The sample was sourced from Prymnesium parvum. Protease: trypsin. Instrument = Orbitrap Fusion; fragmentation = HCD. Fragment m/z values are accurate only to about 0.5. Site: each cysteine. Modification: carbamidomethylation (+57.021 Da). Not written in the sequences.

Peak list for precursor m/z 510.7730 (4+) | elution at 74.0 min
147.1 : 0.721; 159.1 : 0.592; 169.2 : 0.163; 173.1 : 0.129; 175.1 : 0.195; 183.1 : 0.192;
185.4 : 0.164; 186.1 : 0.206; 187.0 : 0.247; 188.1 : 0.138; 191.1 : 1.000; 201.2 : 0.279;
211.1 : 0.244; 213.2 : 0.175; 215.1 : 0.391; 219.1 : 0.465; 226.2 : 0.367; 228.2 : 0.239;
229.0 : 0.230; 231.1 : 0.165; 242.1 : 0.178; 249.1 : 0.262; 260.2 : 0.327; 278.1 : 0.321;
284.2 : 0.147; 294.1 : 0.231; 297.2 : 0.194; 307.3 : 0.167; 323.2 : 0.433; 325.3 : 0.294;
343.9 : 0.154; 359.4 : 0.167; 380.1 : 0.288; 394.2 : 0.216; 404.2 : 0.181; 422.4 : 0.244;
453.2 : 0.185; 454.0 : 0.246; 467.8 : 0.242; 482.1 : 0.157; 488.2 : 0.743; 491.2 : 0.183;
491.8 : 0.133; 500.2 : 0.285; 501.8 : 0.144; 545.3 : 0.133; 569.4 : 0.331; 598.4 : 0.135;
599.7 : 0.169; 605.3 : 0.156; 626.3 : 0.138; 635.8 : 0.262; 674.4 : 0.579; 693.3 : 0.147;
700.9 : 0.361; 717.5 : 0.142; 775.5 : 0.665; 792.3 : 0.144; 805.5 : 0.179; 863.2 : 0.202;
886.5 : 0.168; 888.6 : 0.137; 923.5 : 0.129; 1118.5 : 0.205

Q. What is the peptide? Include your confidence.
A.
1. FAPPKVPGKDDITGEPLMK (99%)

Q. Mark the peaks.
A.
a2	191.1
y4	488.2
y1	147.1
y7	775.5
y6	674.4
b2	219.1
y13(2+)	700.9
y2-18	260.2
y2	278.1
y10	1118.5
y16(2+)	863.2

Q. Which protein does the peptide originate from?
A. Adenylate kinase active site lid domain-containing protein (AB1Y20_012175, A0AB34IQF8), residues 156 to 174.

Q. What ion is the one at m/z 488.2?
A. m/z 488.2 corresponds to y4, i.e. the last 4 residues (PLMK), charge 1+.

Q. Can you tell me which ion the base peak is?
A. m/z 191.1 is identified as a2, representing the first 2 residues (FA), charge 1+, minus CO.